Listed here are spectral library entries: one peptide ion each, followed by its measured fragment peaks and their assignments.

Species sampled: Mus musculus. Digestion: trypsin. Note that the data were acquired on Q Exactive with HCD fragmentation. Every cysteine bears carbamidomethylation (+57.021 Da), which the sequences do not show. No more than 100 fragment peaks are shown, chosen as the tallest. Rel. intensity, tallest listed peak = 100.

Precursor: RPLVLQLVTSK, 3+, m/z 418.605
m/z:87.100, rel_int:11; m/z:89.108, rel_int:5; m/z:92.166, rel_int:11
m/z:101.071, rel_int:44, ion:immonium Q; m/z:104.053, rel_int:4; m/z:110.071, rel_int:10
m/z:120.081, rel_int:56; m/z:129.066, rel_int:5; m/z:129.102, rel_int:43, ion:y1-H2O
m/z:130.066, rel_int:6; m/z:130.087, rel_int:22, ion:y1-NH3; m/z:131.118, rel_int:5
m/z:136.076, rel_int:20; m/z:141.102, rel_int:5; m/z:143.118, rel_int:6
m/z:147.112, rel_int:31, ion:y1; m/z:149.023, rel_int:52; m/z:173.128, rel_int:5, ion:int. VT-CO
m/z:173.674, rel_int:5; m/z:175.119, rel_int:10, ion:b3-H2O 2+; m/z:183.148, rel_int:5
m/z:185.165, rel_int:23, ion:int. LV-CO; m/z:190.196, rel_int:4; m/z:197.128, rel_int:5
m/z:199.180, rel_int:27; m/z:201.124, rel_int:7, ion:int. VT; m/z:213.160, rel_int:14, ion:int. LV
m/z:214.245, rel_int:4; m/z:216.134, rel_int:11, ion:y2-H2O; m/z:227.175, rel_int:10
m/z:233.165, rel_int:8; m/z:234.144, rel_int:43, ion:y2; m/z:239.117, rel_int:5
m/z:242.150, rel_int:15, ion:int. LQ; m/z:254.160, rel_int:7, ion:b2; m/z:258.742, rel_int:4
m/z:277.180, rel_int:4; m/z:290.202, rel_int:9, ion:b5 2+; m/z:335.193, rel_int:58, ion:y3
m/z:354.232, rel_int:7, ion:b6 2+; m/z:356.169, rel_int:4; m/z:367.245, rel_int:44, ion:b3
m/z:385.815, rel_int:5; m/z:434.261, rel_int:31, ion:y4; m/z:436.780, rel_int:7
m/z:438.318, rel_int:37, ion:a4; m/z:466.313, rel_int:100, ion:b4; m/z:521.790, rel_int:7
m/z:547.346, rel_int:35, ion:y5; m/z:551.405, rel_int:14, ion:a5; m/z:577.304, rel_int:7
m/z:579.398, rel_int:38, ion:b5; m/z:609.326, rel_int:13; m/z:610.322, rel_int:7
m/z:658.378, rel_int:20, ion:y6-NH3; m/z:675.404, rel_int:14, ion:y6; m/z:684.392, rel_int:6
m/z:707.458, rel_int:27, ion:b6; m/z:722.403, rel_int:11; m/z:820.558, rel_int:5
m/z:866.410, rel_int:5; m/z:935.583, rel_int:5
Probability correct: 0.99